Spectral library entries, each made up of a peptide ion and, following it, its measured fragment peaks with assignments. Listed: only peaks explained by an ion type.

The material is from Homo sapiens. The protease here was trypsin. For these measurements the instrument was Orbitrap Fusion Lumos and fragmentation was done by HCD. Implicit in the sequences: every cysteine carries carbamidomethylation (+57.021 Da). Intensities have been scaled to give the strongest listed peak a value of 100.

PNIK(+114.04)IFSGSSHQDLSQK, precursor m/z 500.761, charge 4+
- 212.103/69 [b2]
- 258.144/14 [y2-NH3]
- 284.167/30 [b4²⁺]
- 325.187/37 [b3]
- 362.202/21 [y3]
- 428.224/76 [y7²⁺]
- 471.736/43 [y8²⁺]
- 475.288/24 [y4]
- 543.763/48 [y10²⁺]
- 567.326/72 [b4]
- 578.776/16 [y11-NH3²⁺]
- 587.280/100 [y11²⁺]
- 590.320/21 [y5]
- 660.817/60 [y12²⁺]
- 680.408/35 [b5]
- 718.371/31 [y6]
- 855.430/17 [y7]
Conf.: 99%

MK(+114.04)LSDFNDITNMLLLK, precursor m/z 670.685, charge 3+
- 201.123/5 [internal-LS]
- 260.196/11 [y2]
- 373.282/11 [y3]
- 374.183/12 [b2]
- 487.270/10 [b3]
- 533.239/9 [b8²⁺]
- 574.299/8 [b4]
- 689.330/19 [b5]
- 731.450/24 [y6]
- 815.463/7 [y7-NH3]
- 832.496/100 [y7]
- 836.397/22 [b6]
- 945.578/11 [y8]
- 1060.589/7 [y9]
- 1065.470/41 [b8]
Conf.: 99%